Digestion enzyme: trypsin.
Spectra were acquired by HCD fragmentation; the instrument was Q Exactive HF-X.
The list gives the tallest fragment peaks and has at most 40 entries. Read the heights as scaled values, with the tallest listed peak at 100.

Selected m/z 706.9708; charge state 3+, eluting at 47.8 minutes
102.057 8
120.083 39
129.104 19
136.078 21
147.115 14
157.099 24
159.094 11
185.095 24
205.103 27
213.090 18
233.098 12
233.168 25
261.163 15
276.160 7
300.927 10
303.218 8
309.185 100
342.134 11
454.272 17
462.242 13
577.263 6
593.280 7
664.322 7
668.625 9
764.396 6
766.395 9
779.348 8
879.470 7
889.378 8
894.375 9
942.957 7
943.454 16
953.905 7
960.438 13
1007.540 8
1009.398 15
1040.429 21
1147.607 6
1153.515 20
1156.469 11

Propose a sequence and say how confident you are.
DPENTDKYFDDDAMWEK
Est. probability: 0.99

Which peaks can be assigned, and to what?
102.057  imm. E
120.083  imm. F
129.104  y_1-18
136.078  imm. Y
147.115  y_1
159.094  imm. W
185.095  a_2
213.090  b_2
276.160  y_2
342.134  b_3
462.242  y_3
593.280  y_4
664.322  y_5
668.625  y_16^3
779.348  y_6
889.378  y_14^2
894.375  y_7
953.905  y_15^2
1009.398  y_8
1156.469  y_9